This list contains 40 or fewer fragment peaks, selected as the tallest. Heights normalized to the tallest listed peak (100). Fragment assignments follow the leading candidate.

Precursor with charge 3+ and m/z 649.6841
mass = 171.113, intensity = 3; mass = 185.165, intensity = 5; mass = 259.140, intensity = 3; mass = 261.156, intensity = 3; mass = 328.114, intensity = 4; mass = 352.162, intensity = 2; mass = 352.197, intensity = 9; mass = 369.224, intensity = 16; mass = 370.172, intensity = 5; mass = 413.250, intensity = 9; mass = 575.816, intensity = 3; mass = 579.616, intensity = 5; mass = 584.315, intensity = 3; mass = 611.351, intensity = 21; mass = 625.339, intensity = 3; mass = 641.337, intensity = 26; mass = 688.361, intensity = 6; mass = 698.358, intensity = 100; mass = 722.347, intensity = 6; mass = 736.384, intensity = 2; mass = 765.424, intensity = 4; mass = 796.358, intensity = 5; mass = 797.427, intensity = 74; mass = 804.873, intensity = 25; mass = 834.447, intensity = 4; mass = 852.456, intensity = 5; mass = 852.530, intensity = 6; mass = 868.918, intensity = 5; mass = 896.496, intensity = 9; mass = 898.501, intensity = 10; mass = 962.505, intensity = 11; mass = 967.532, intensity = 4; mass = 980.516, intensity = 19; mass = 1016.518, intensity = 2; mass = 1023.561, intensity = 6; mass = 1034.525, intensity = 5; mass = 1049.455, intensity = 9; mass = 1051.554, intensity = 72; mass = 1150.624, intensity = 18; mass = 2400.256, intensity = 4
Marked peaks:
mz,ion
369.224,y(3)
584.315,y(5)
641.337,y(6)
698.358,y(7)
797.427,y(8)
896.496,y(9)
967.532,y(10)
413.250,b(4)
611.351,b(6)
765.424,b(8)
852.456,b(9)
980.516,b(10)
1051.554,b(11)
1150.624,b(12)
575.816,b(12)^2+
352.197,y(3)-17
834.447,b(9)-18
962.505,b(10)-18
1034.525,b(11)-17
1023.561,a(11)
171.113,AV internal
370.172,PGSQ internal
Top candidate: KGNLPTPGSQAVVGGSQPPR (confident, 99%)
PTMs: none; Elemental formula: C83H139N27O27; Calculated mass: 1946.0334 Da; Backbone bonds with an ion: 11 of 19

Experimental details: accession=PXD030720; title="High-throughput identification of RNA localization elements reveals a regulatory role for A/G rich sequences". Source organism: Mus musculus. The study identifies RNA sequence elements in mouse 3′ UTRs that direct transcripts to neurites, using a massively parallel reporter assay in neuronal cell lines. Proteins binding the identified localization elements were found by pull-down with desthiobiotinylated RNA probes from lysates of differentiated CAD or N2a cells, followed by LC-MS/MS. Sample details: material: RNA pull-down eluate from differentiated neuronal cell lysate; extract: desthiobiotinylated RNA affinity purification. The proteins had been digested by trypsin. Acquired on Q Exactive HF. Charge deconvolution was applied to those fragments whose charge was readable.